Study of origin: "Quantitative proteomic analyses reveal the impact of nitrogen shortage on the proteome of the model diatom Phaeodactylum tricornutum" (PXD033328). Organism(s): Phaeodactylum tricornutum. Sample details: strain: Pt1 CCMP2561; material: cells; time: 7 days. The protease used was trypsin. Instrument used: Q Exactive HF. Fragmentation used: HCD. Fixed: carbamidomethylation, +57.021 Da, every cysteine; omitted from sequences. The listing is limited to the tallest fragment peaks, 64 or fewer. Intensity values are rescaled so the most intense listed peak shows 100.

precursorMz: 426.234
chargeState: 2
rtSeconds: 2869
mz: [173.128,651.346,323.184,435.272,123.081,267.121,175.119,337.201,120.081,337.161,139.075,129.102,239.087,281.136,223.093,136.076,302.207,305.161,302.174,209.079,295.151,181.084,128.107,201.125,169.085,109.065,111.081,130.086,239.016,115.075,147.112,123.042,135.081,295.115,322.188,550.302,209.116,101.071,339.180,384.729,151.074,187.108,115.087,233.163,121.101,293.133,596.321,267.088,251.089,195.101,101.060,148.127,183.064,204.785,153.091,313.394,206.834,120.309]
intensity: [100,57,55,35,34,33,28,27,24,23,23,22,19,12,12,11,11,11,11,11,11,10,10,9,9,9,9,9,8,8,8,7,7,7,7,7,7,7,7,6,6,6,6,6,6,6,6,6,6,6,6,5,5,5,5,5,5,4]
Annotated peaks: 175.119 y1 | 322.188 y2 | 435.272 y3 | 550.302 y4 | 651.346 y5 | 201.125 b2 | 302.174 b3 | 305.161 y2-NH3 | 173.128 a2 | 120.081 imm(F)
Possible sequences:
#1 TVTDLFR, 98%
Intensity explained: 35% | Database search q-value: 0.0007 | Source protein: Letm1 RBD domain-containing protein (PTTT1_LOCUS1284, A0A8J9SM13) | Position in protein: 33-39 | Protein's organism: Phaeodactylum tricornutum | Stretches of unproven order: T1-V2